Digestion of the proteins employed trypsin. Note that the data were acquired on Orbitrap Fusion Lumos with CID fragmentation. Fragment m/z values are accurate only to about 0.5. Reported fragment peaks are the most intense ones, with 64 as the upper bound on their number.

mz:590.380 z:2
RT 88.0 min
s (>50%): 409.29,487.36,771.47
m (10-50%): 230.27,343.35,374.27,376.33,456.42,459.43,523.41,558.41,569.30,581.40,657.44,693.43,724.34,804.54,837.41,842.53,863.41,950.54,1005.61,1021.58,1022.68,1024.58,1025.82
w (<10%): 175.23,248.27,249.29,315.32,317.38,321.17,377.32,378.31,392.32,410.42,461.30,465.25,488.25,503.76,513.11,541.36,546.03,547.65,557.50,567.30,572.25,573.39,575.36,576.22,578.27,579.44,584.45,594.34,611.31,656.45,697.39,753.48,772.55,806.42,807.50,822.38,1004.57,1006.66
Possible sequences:
- [TMT6plex]-SGIVAFK[TMT6plex] (firm)
Calculated monoisotopic mass: 1178.7429 Da
Bond coverage: 6 of 6
Explained peaks: 487.36 -> b3; 693.43 -> y4; 581.40 -> p-H2O(2+); 523.41 -> y2; 376.33 -> y1; 657.44 -> b5; 459.43 -> a3; 558.41 -> a4; 374.27 -> b2; 804.54 -> b6; 317.38 -> b1; 594.34 -> y3; 377.32 -> y1+i; 488.25 -> b3+i